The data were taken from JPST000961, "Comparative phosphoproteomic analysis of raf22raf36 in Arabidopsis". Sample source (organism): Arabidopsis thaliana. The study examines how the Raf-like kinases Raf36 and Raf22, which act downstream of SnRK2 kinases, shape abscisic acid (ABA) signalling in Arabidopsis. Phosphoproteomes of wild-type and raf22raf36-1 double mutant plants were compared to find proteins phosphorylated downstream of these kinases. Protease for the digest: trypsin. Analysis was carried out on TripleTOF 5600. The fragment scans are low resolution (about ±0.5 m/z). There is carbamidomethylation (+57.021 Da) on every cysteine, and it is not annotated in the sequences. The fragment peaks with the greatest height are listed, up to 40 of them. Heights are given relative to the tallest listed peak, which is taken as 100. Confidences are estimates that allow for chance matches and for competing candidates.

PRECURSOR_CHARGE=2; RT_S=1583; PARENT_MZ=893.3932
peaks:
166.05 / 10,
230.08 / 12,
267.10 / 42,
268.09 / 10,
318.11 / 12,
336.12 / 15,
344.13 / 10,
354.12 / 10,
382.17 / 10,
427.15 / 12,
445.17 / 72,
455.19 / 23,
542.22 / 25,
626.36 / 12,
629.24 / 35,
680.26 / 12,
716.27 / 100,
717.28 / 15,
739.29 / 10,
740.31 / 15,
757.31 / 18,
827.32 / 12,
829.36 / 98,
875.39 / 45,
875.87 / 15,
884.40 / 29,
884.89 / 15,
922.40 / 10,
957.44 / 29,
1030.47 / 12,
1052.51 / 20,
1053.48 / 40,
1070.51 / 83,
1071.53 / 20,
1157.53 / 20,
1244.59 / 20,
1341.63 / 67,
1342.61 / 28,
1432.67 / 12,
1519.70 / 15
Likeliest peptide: ELIADISTWQSPCS(+79.97)V - 60%; ELIADISTWQS(+79.97)PCSV - 25%
The peaks do not settle the modification site.
Observed mass: 1784.772 Da
Peaks accounted for (top candidate): y3 (445.17), b12 (1341.63), y2-H2O (267.10), y5 (629.24), precursor-H2O 2+ (884.40), b12 isotope (1342.61), y4 or b5 (542.22), y10 or b11 (1244.59), b10 (1157.53), y6 (757.31), y6-NH3 (740.31), b4 or y3-H2O (427.15), y6-H2O (739.29)